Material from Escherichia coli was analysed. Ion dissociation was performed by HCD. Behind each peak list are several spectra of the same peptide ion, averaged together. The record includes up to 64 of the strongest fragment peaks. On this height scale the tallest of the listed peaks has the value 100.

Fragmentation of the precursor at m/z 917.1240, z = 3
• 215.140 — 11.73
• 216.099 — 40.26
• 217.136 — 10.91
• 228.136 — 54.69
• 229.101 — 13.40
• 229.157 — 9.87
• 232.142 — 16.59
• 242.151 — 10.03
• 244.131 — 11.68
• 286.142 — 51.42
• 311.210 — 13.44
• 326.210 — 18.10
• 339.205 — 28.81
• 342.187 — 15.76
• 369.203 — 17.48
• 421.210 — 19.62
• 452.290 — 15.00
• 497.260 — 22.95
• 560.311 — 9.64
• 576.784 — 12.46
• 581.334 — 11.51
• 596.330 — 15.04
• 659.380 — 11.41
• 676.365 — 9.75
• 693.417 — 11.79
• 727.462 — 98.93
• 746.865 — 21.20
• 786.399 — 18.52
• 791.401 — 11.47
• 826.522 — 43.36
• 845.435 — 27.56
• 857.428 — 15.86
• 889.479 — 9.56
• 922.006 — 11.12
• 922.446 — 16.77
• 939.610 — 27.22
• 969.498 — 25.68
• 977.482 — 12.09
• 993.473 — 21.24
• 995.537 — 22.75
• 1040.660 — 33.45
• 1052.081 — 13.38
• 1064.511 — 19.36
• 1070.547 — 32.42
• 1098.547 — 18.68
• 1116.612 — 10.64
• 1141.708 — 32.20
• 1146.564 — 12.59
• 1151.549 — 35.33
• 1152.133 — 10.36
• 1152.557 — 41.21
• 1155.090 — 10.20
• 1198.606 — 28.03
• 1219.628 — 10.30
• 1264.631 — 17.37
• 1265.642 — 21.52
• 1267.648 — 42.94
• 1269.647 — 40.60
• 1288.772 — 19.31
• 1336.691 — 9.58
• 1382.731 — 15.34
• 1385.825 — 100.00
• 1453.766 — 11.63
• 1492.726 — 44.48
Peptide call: SQPGALIENEEQALAQTLEMVQHGR (high)
Theoretical neutral mass: 2748.3501 Da
Bonds covered: 14 of 24
Peak labels:
• 215.140 — 11.73 "none"
• 216.099 — 40.26 "b(2)"
• 217.136 — 10.91 "none"
• 228.136 — 54.69 "none"
• 229.101 — 13.40 "none"
• 229.157 — 9.87 "none"
• 232.142 — 16.59 "y(2)"
• 242.151 — 10.03 "int(GAL)"
• 244.131 — 11.68 "none"
• 286.142 — 51.42 "none"
• 311.210 — 13.44 "none"
• 326.210 — 18.10 "none"
• 339.205 — 28.81 "int(PGAL)"
• 342.187 — 15.76 "none"
• 369.203 — 17.48 "y(3)"
• 421.210 — 19.62 "none"
• 452.290 — 15.00 "int(PGALI)"
• 497.260 — 22.95 "y(4)"
• 560.311 — 9.64 "none"
• 576.784 — 12.46 "none"
• 581.334 — 11.51 "int(PGALIE)"
• 596.330 — 15.04 "y(5)"
• 659.380 — 11.41 "none"
• 676.365 — 9.75 "none"
• 693.417 — 11.79 "none"
• 727.462 — 98.93 "none"
• 746.865 — 21.20 "none"
• 786.399 — 18.52 "none"
• 791.401 — 11.47 "none"
• 826.522 — 43.36 "none"
• 845.435 — 27.56 "y(23)(3+)"
• 857.428 — 15.86 "none"
• 889.479 — 9.56 "none"
• 922.006 — 11.12 "none"
• 922.446 — 16.77 "none"
• 939.610 — 27.22 "none"
• 969.498 — 25.68 "y(8)"
• 977.482 — 12.09 "y(17)(2+)"
• 993.473 — 21.24 "none"
• 995.537 — 22.75 "none"
• 1040.660 — 33.45 "none"
• 1052.081 — 13.38 "none"
• 1064.511 — 19.36 "none"
• 1070.547 — 32.42 "y(9)"
• 1098.547 — 18.68 "y(19)(2+)"
• 1116.612 — 10.64 "none"
• 1141.708 — 32.20 "none"
• 1146.564 — 12.59 "none"
• 1151.549 — 35.33 "none"
• 1152.133 — 10.36 "none"
• 1152.557 — 41.21 "none"
• 1155.090 — 10.20 "y(20)(2+)"
• 1198.606 — 28.03 "y(10)"
• 1219.628 — 10.30 "none"
• 1264.631 — 17.37 "none"
• 1265.642 — 21.52 "none"
• 1267.648 — 42.94 "y(23)(2+)"
• 1269.647 — 40.60 "y(11)"
• 1288.772 — 19.31 "none"
• 1336.691 — 9.58 "none"
• 1382.731 — 15.34 "y(12)"
• 1385.825 — 100.00 "none"
• 1453.766 — 11.63 "y(13)"
• 1492.726 — 44.48 "none"